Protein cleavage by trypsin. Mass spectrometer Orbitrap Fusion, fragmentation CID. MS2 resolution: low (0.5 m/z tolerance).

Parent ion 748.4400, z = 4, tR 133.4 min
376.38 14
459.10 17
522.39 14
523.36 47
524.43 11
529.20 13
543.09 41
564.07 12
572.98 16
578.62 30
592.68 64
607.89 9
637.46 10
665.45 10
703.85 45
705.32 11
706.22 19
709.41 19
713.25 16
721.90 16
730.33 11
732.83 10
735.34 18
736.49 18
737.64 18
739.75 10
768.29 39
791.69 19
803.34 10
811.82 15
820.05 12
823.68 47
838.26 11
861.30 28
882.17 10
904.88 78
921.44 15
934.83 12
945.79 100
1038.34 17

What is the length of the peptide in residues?
19 amino acid residues.

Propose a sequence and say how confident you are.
{"[TMT6plex]-EAEK[TMT6plex]PAVPETAGIK[TMT6plex]FPDFK[TMT6plex]": 0.99}

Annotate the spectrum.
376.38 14 y1
459.10 17 b4(2+)
522.39 14 ?
523.36 47 y2
524.43 11 y2 13C
529.20 13 ?
543.09 41 b6(2+)
564.07 12 ?
572.98 16 ?
578.62 30 ?
592.68 64 b7(2+)
607.89 9 ?
637.46 10 ?
665.45 10 ?
703.85 45 b14(3+)
705.32 11 b9(2+) or y8(2+)
706.22 19 ?
709.41 19 ?
713.25 16 ?
721.90 16 ?
730.33 11 ?
732.83 10 ?
735.34 18 y4
736.49 18 ?
737.64 18 ?
739.75 10 ?
768.29 39 ?
791.69 19 y10(2+) or b11(2+)
803.34 10 ?
811.82 15 ?
820.05 12 b12(2+)
823.68 47 b17(3+)
838.26 11 ?
861.30 28 ?
882.17 10 ?
904.88 78 y12(2+)
921.44 15 ?
934.83 12 ?
945.79 100 ?
1038.34 17 y15(2+)

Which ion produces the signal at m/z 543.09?
The peak at m/z 543.09 is b6(2+): the first 6 residues (EAEKPA), charge 2+.

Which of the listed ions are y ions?
y1, y2, y4, y12 and y15.

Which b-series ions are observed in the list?
b4, b6, b7, b12, b14 and b17.